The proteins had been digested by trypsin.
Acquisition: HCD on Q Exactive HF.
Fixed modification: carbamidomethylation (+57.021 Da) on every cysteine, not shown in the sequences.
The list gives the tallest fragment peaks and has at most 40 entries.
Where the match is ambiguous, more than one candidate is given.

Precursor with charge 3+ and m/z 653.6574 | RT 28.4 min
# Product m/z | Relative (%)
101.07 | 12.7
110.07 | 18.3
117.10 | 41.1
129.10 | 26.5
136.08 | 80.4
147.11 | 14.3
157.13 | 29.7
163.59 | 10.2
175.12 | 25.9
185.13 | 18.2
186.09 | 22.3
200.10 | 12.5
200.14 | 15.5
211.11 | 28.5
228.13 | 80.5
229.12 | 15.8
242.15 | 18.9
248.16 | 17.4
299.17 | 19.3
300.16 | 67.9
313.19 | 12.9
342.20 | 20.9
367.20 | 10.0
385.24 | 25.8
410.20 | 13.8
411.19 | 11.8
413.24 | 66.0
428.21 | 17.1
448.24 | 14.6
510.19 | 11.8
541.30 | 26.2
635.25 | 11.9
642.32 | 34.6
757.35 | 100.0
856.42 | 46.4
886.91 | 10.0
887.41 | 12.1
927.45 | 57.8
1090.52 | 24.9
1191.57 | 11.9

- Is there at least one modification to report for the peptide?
  Yes. Modification entry: deamidation on N13.

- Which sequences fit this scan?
  1) VQANLGANTYAVN(deam)GHAETK - 99%

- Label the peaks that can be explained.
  [(147.11, "y1"), (248.16, "y2"), (448.24, "y4"), (642.32, "y6"), (757.35, "y7"), (856.42, "y8"), (927.45, "y9"), (1090.52, "y10"), (1191.57, "y11"), (228.13, "b2"), (299.17, "b3"), (129.10, "y1-H2O"), (211.11, "b2-NH3"), (200.14, "a2"), (186.09, "int. AN"), (200.10, "int. QA"), (242.15, "int. LGA"), (101.07, "imm(Q)"), (110.07, "imm(H)"), (136.08, "imm(Y)")]

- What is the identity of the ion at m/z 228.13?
  m/z 228.13 is assigned as b2, that is, the first 2 residues (VQ), charge 1+.